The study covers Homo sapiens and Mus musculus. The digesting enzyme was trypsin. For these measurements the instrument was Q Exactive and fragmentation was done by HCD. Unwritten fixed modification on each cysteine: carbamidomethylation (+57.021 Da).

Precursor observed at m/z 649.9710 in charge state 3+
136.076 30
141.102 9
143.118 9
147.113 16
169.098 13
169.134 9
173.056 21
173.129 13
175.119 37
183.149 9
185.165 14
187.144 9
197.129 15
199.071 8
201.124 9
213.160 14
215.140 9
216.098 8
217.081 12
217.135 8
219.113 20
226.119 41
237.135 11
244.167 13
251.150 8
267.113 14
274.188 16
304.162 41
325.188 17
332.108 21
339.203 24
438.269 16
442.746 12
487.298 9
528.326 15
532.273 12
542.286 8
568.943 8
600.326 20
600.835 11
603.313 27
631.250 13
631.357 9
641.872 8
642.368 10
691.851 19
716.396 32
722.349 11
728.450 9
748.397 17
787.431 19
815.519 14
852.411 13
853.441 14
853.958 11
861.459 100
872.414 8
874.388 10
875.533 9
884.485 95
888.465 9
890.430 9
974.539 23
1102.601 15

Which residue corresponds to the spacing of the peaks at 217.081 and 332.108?
The gap is 115.027, which matches aspartate (D), residue mass 115.027.

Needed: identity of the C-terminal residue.
The residue is arginine (R).

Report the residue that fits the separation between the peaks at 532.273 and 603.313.
Between the peaks lies a gap of 71.040, matching alanine (A), for which the residue mass is 71.037.

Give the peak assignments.
175.119: y1 +R
304.162: y2 +E
532.273: y4 +LD
603.313: y5 +A
716.396: y6 +L
787.431: y7 +A
884.485: y8 +P
442.746: y8++
217.081: b2 +TD
332.108: b3 +D
199.071: b2-H2O

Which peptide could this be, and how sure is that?
TDDVEAMSSQPALALDER
Confidence: firm
Other possibilities: none close